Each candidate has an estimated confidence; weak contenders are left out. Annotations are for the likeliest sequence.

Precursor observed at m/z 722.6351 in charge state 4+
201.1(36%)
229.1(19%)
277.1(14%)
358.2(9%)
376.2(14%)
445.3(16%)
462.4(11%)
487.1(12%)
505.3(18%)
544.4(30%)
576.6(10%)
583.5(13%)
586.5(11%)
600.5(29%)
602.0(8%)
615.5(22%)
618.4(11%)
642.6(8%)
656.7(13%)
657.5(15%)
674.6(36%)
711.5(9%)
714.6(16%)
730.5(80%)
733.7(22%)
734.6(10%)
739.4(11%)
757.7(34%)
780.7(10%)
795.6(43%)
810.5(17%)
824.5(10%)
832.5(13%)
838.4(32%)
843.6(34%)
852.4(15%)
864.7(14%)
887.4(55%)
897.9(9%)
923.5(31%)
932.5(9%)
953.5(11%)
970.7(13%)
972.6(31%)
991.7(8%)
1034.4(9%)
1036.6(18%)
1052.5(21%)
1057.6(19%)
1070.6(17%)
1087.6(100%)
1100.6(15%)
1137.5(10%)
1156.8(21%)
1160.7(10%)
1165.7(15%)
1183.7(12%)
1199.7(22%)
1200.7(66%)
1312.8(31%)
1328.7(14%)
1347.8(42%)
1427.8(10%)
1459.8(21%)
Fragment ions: y4 (445.3); y5 +V (544.4); y6 +A (615.5); y7 +D (730.5); y8 +I (843.6); y9 +E (972.6); y10 +D (1087.6); y11 +I (1200.7); y12 +F (1347.8); y12++ (674.6); y14++ +VI (780.7); y16++ +PA (864.7); y21+++ (757.7); y23+++ +EL (838.4); y24+++ +F (887.4); b2 +DL (229.1); b3 +F (376.2); b4 +E (505.3); b5 +L (618.4); b10 (1160.7); b12 +PA (1328.7); b13 +V (1427.8); b13++ (714.6); b20++ (1137.5); b3-H2O (358.2); a2 (201.1); y10-NH3 or b19-H2O++ (1070.6)
Interpretation: DLFELAGEREPAVIFIDEIDAVAAKR
Confidence: 99%
PTMs: none; Calculated monoisotopic mass: 2886.5127 Da; Share of listed intensity explained: 58%; Bond coverage: 16 of 25; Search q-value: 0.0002

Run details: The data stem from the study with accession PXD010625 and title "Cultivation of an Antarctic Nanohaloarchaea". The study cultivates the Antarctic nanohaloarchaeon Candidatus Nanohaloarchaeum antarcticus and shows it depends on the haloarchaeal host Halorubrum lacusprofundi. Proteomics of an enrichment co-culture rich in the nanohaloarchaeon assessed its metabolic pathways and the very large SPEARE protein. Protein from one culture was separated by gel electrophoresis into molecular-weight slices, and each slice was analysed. Digestion protease: trypsin. The instrument in this experiment was Orbitrap Fusion Lumos. Fragment masses are of low resolution, good to about 0.5 m/z.